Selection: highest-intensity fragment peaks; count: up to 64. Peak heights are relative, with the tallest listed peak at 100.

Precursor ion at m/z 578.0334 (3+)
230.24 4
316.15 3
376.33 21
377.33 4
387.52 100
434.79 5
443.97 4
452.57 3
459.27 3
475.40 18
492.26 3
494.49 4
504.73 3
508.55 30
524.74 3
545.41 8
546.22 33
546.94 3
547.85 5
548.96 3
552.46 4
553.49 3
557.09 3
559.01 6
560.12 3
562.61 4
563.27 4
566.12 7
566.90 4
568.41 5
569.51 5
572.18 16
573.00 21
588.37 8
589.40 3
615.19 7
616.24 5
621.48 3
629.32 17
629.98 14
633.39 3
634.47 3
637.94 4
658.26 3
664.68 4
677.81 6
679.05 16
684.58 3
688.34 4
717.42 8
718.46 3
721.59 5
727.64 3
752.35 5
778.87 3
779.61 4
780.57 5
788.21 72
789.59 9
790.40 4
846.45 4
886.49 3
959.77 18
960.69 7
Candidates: {"[TMT6plex]-K[TMT6plex]ADLEELVK[TMT6plex]": "99%"}
Molecular formula: C70[13C]12H141N14[15N]3O22
Theoretical neutral mass: 1731.0751 Da
Mass error: +1.9 ppm
Explained intensity: 49%
From protein: Calcineurin B (PAPYR_3529, A0ABQ8UNT1)
Location: 110-118
Explained peaks: 387.52 b(3)(2+); 508.55 b(5)(2+); 376.33 y(1); 573.00 b(6)(2+); 959.77 y(6); 475.40 y(2); 629.32 b(7)(2+); 572.18 p-18(3+); 679.05 b(8)(2+); 717.42 y(4); 588.37 y(3); 960.69 y(6)+i; 377.33 y(1)+i; 846.45 y(5); 589.40 y(3)+i; 718.46 y(4)+i; 886.49 b(4)

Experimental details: Sample: Paratrimastix pyriformis. Recorded for this sample: material: cells; tmt channels: differential centrifugation subcellular fractions (LOPIT). Digestion of the proteins employed trypsin. Setup: Orbitrap Fusion, CID. Expect fragment mass errors of up to 0.5 m/z.